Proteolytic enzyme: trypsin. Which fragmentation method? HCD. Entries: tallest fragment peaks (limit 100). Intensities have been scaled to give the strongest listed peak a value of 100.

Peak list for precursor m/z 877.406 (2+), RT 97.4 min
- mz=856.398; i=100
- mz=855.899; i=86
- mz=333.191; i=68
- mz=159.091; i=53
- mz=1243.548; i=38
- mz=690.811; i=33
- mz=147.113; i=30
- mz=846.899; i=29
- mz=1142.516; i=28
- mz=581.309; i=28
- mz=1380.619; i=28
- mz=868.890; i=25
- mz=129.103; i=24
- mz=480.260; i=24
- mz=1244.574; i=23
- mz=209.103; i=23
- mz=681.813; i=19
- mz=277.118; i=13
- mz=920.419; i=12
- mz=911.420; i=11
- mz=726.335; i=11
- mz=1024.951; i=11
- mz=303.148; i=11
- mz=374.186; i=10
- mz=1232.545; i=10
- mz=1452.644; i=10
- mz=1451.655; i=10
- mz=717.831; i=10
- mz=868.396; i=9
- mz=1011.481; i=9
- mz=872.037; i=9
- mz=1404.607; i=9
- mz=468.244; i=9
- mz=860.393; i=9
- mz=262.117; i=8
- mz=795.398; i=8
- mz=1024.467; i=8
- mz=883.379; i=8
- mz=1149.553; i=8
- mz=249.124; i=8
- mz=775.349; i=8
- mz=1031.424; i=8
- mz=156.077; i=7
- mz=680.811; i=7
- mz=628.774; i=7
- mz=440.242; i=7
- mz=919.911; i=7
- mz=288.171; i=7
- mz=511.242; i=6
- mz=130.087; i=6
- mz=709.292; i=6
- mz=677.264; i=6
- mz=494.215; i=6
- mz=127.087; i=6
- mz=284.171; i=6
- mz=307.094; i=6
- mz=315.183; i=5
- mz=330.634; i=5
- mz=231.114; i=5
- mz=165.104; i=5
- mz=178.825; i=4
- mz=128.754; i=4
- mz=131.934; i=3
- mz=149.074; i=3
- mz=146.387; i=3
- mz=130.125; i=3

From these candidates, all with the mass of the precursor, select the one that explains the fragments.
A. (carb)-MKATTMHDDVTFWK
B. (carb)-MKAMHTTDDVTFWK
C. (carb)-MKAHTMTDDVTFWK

Answer: C
b and y ions matched to peaks: 11 for A, 12 for B and 15 for C.

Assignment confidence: 0.99
Peaks accounted for: 147.113 [y1], 333.191 [y2], 480.260 [y3], 581.309 [y4], 795.398 [y6], 1011.481 [y8], 1142.516 [y9], 1243.548 [y10], 1380.619 [y11], 690.811 [y11++], 1451.655 [y12], 726.335 [y12++], 303.148 [b2], 374.186 [b3], 511.242 [b4], 129.103 [y1-H2O], 130.087 [y1-NH3], 315.183 [y2-H2O], 681.813 [y11-H2O++], 717.831 [y12-NH3++], 494.215 [b4-NH3], 628.774 [b11-H2O++], 1404.607 [b12-NH3], 868.396 [prec-H2O++], 868.890 [prec-NH3++], 209.103 [internal AH], 231.114 [internal TF-H2O], 249.124 [internal TF], 159.091 [imm. W]